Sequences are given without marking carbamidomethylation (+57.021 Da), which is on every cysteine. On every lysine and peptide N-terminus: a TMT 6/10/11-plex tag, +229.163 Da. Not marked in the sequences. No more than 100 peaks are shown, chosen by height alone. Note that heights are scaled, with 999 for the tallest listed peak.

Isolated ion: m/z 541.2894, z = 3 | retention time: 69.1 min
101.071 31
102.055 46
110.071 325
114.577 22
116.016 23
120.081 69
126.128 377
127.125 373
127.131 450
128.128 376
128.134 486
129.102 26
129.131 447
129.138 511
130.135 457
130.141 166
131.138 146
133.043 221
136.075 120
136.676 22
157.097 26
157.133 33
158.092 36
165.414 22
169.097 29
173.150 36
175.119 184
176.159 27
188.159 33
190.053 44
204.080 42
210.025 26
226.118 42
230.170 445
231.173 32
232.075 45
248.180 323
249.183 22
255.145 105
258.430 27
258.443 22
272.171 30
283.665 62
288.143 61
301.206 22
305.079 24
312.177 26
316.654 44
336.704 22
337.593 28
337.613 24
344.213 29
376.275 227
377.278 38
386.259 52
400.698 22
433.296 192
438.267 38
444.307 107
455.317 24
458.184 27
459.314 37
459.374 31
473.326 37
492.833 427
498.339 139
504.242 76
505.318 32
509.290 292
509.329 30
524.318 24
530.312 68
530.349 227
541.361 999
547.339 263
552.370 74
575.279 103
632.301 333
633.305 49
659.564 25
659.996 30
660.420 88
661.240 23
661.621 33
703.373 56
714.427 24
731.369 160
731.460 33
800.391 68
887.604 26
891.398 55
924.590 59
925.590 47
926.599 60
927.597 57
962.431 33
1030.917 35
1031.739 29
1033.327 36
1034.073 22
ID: CNAGVCALNGK
Estimated confidence: 0.99
Could also be: none close
Mods: only the fixed ones | Calculated monoisotopic mass: 1620.8482 Da | Backbone bonds with an ion: 9 of 10 | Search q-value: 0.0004 | From protein: Influenza virus NS1A-binding protein homolog (Ivns1abp, Q920Q8) | Position in protein: 454-464 | Residues the ladder does not order: C1-N2
Ions assigned: 126.128 [reporter] | 127.125 [reporter] | 127.131 [reporter] | 128.128 [reporter] | 128.134 [reporter] | 129.131 [reporter] | 129.138 [reporter] | 130.135 [reporter] | 130.141 [reporter] | 131.138 [reporter] | 133.043 [C(cam) immonium] | 230.170 [intact tag] | 231.173 [intact tag iso1] | 376.275 [y1] | 377.278 [y1 iso1] | 433.296 [y2] | 504.242 [b2] | 530.312 [y3-NH3] | 547.339 [y3] | 575.279 [b3] | 632.301 [b4] | 633.305 [b4 iso1] | 660.420 [y4] | 703.373 [a5] | 714.427 [y5-NH3] | 731.369 [b5] | 731.460 [y5] | 891.398 [b6] | 962.431 [b7]

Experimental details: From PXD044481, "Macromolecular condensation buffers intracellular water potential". Sample origin: Mus musculus. The sample: material: primary lung fibroblasts; tmt channels: control, hypoosmotic, hyperosmotic, low temperature, high temperature (duplicates) mixed in one run. The enzyme used for digestion was trypsin. The spectra come from Q Exactive, and fragmentation was by HCD.